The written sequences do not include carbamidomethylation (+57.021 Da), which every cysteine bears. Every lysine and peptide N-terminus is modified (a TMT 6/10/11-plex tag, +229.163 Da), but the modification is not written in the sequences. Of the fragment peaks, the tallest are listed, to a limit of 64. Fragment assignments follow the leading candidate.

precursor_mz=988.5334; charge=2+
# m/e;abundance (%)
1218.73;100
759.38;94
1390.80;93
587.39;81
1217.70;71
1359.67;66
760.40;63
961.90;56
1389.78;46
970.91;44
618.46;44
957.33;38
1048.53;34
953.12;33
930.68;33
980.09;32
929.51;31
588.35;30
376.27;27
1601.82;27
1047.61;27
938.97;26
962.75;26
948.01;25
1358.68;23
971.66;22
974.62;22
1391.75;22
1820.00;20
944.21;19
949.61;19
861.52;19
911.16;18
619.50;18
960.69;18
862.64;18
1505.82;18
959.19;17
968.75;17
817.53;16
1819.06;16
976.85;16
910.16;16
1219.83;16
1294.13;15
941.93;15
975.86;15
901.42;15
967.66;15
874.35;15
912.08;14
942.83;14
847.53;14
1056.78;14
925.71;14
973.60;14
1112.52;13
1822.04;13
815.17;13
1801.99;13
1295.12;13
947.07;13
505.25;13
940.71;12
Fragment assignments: 376.27 = y1 | 505.25 = y2 | 587.39 = b3 | 588.35 = b3 M+1 | 618.46 = y3 | 619.50 = y3 M+1 | 759.38 = b5 | 817.53 = y13 2+ | 847.53 = y5 | 929.51 = b7 | 960.69 = y6 | 1047.61 = y7 | 1217.70 = y9 | 1358.68 = b11 | 1389.78 = y11
Rank 1: LEDGDGISLNDIEK (99%)
Formula: C79[13C]8H144N18[15N]2O31 | Monoisotopic mass: 1975.0515 Da | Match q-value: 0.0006 | Protein match: CBP80/20-dependent translation initiation factor (Ctif, Q6PEE2) | Protein positions: 150-163 | Taxon: Mus musculus

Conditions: The sample is from Mus musculus. Peptides were produced with trypsin as the protease. Acquisition details: instrument Orbitrap Fusion Lumos, fragmentation CID. Fragment m/z values are accurate only to about 0.5.